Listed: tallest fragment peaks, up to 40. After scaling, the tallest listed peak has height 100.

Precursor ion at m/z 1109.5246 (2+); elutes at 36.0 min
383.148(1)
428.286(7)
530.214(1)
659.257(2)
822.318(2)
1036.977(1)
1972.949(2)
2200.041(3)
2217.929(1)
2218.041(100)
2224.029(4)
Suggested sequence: MNHFEYGPQGLAC[Carbamidomethyl]EGVPLAK, good, 90%
Molecular formula: C98H148N26O29S2
Intensity explained: 93%
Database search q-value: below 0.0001
Source protein: Diaminopimelate decarboxylase (lysA, A0A0H3C9G7)
Measured neutral mass: 2217.035 Da
Order taken from the database: M1-N2, G7-V16, P17-K20
Assignments: y4+ 428.286; y18+ 1972.949; b3+ 383.148; b4+ 530.214; b5+ 659.257; b6+ 822.318; precursor+ 2218.041

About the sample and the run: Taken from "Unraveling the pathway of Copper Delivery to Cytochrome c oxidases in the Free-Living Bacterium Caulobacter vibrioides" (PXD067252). Source organism: Caulobacter vibrioides NA1000. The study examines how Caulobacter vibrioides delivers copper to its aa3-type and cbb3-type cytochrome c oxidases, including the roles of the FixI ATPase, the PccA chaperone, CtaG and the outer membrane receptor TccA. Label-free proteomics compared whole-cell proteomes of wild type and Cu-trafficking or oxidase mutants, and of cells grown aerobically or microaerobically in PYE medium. The sample: strain: NA1000; material: whole cells. Digested with trypsin. MS instrument: timsTOF Pro.